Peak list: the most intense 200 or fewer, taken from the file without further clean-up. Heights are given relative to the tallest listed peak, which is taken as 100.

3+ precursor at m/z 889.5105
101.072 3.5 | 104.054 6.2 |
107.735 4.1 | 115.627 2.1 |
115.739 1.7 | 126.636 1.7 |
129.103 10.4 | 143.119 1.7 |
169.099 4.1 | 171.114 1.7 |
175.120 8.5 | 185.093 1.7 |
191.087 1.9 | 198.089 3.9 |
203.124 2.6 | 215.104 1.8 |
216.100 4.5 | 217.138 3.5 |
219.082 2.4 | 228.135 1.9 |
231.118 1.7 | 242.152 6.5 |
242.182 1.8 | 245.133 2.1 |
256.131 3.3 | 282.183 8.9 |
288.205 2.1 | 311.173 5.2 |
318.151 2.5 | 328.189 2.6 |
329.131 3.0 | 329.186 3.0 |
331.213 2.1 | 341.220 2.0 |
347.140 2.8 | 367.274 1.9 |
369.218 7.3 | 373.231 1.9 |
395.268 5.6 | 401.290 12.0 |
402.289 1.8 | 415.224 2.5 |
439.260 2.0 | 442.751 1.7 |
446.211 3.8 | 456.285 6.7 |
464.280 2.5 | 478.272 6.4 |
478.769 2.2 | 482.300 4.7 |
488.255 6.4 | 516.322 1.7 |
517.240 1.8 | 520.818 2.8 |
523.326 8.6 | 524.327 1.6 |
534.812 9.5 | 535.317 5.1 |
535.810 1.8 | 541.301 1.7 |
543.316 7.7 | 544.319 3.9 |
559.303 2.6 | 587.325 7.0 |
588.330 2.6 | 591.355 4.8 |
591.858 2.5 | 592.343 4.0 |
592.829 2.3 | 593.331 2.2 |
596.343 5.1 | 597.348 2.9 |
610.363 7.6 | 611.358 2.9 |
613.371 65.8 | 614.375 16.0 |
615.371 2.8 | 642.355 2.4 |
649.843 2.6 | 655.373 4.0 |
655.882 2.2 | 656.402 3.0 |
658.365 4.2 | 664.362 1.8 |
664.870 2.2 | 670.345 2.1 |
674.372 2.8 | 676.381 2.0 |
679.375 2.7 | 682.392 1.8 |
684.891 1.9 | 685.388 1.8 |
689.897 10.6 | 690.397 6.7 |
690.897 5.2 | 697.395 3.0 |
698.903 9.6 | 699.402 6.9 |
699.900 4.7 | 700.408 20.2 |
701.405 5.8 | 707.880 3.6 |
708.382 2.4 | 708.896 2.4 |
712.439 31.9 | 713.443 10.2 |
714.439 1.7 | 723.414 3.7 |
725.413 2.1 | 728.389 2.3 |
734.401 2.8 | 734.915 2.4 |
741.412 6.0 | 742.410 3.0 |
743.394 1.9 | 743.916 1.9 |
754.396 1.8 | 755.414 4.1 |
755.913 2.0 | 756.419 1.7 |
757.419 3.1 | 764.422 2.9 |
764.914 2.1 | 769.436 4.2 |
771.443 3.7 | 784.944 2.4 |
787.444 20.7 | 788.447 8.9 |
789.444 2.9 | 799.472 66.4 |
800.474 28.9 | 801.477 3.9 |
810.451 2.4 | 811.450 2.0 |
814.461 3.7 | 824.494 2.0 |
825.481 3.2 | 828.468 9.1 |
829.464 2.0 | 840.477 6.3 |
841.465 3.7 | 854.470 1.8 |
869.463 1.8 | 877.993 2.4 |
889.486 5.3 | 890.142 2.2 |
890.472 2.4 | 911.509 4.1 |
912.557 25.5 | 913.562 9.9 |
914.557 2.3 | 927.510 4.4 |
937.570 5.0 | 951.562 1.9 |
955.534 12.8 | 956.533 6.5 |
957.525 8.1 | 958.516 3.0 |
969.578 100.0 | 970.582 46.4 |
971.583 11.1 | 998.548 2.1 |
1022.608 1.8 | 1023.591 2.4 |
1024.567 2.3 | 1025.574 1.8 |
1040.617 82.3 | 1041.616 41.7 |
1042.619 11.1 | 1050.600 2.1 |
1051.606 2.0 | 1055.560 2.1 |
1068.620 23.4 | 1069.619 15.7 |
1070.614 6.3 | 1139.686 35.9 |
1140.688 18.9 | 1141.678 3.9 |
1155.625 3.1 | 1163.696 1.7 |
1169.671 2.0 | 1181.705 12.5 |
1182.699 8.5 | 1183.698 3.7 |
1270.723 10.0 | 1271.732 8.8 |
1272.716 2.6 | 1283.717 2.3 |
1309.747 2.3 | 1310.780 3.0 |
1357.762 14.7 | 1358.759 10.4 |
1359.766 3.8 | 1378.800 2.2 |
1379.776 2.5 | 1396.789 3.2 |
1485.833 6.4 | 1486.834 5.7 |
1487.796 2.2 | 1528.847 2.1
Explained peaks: y1+ (175.12), y2+ (288.21), y3+ (401.29), y4+ (516.32), y5+ (613.37), y6+ (712.44), y7+ (799.47), y8+ (912.56), y9+ (969.58), y10+ (1040.62), y11+ (1139.69), y12+ (1270.72), y13+ (1357.76), b2+ (245.13), b3+ (373.23), b4+ (488.26), b5+ (587.33), b6+ (700.41), b7+ (787.44), b8++ (442.75), b9+ (955.53), b9++ (478.27), b10+ (1068.62), b10++ (534.81), b11+ (1181.71), b11++ (591.36), b13+ (1396.79), b13++ (698.90), b14++ (764.42), b17++ (877.99), y5-NH3+ (596.34), y9-H2O+ (951.56), y10-H2O+ (1022.61), y10-NH3+ (1023.59), y14-H2O++ (734.40), b7-H2O+ (769.44), b10-H2O+ (1050.60), b11-H2O+ (1163.70), b13-NH3+ (1379.78), b13-H2O++ (689.90), b14-H2O++ (755.41), b16-H2O++ (840.48), a2+ (217.14), internal-VA-CO (143.12), internal-PA (169.10), internal-VA (171.11), internal-SP (185.09), internal-SM-CO (191.09), internal-QS-H2O (198.09), internal-MV-CO (203.12), internal-DV (215.10), internal-QS (216.10), internal-SM (219.08), internal-VAG (228.14), internal-MV (231.12), internal-IQ (242.15), internal-SPA (256.13), internal-PAL (282.18), internal-IQS-H2O (311.17), internal-SMV (318.15), internal-DVL (328.19), internal-QSM-H2O (329.13), internal-IQS (329.19), internal-VAGL (341.22), internal-QSM (347.14), internal-LSPA (369.22), internal-PALI (395.27), internal-DVLS (415.22), internal-PDLI (439.26), internal-QSMV (446.21), internal-LKDV (456.29), internal-PALIQ (523.33), internal-PALIQS (610.36), imm(Q) (101.07), imm(M) (104.05), b9++ iso1 (478.77), internal-PALIQ iso1 (524.33), b10++ iso1 (535.32), b5+ iso1 (588.33), b11++ iso1 (591.86), y5-NH3+ iso1 (597.35), y5+ iso1 (614.38), b13-H2O++ iso1 (690.40), b13-H2O++ iso2 (690.90), b13++ iso1 (699.40), b13++ iso2 (699.90), y6+ iso1 (713.44), b14-H2O++ iso1 (755.91), b14-H2O++ iso2 (756.42), b7+ iso1 (788.45), b7+ iso2 (789.44), y7+ iso1 (800.47), y7+ iso2 (801.48), y8+ iso1 (913.56), b9+ iso1 (956.53), y9+ iso1 (970.58), y9+ iso2 (971.58), y10+ iso1 (1041.62), y10+ iso2 (1042.62), b10-H2O+ iso1 (1051.61), b10+ iso1 (1069.62), b10+ iso2 (1070.61), y11+ iso1 (1140.69), b11+ iso1 (1182.70), b11+ iso2 (1183.70), y12+ iso1 (1271.73), y13+ iso1 (1358.76), y13+ iso2 (1359.77)
Candidate: MLKDVLSPALIQSMVAGLSVPDLIR [firm]
Elemental formula: C119H208N30O34S2
Calculated mass: 2665.4911 Da
Matched intensity: 80%
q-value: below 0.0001
Measured neutral mass: 2665.510 Da
Order taken from the database: M1-L2
Probably mixed in: SHLMSVVSSLAADVSLLEGLNNVGVR (3+, m/z 889.81): y3+ (331.21), y5+ (544.32), y6+ (658.37), b7+ (754.40)

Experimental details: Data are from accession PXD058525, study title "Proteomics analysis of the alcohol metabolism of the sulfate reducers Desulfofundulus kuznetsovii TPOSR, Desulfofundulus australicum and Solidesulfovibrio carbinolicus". Conditions of this sample: material: cells; genotype: wild type; treatment: electron donor: methanol; dose: 20 mM; medium: sulfate basal medium with cobalt and vitamin B12; time: mid-exponential phase. The proteins underwent trypsin digestion. Spectra from Orbitrap Exploris 480, fragmentation method HCD.